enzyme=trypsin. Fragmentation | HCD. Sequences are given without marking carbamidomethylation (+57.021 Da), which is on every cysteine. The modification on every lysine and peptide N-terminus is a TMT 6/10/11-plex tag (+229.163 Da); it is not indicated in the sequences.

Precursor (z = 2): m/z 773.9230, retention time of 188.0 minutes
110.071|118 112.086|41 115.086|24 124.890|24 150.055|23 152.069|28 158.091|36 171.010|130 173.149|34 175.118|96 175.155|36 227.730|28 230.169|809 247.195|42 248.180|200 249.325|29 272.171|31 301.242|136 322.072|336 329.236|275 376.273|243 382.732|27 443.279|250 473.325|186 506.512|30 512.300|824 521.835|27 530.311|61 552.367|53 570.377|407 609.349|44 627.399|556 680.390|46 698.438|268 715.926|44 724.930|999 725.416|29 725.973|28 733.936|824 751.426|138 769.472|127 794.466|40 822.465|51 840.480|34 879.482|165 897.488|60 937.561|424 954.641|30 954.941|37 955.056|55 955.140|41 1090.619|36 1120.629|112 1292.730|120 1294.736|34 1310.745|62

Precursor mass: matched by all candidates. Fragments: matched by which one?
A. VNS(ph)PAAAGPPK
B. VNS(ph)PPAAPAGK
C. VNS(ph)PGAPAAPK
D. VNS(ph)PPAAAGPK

Result: A, VNS(ph)PAAAGPPK. Matched b and y fragment ions: 9 for A, 4 for B, 5 for C and 5 for D.

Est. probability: 99%
Peak identities: y1 at 376.273 | y2 at 473.325 | y3 at 570.377 | y4 at 627.399 | y5 at 698.438 | y6 at 769.472 | y8 at 937.561 | b1 at 329.236 | b2 at 443.279 | y3-18 at 552.367 | y10-98 at 1120.629 | b3-98 at 512.300 | b4-98 at 609.349 | b5-98 at 680.390 | b6-98 at 751.426 | b7-98 at 822.465 | b8-98 at 879.482 | a1 at 301.242 | prec-98^2 at 724.930 | tag ion at 230.169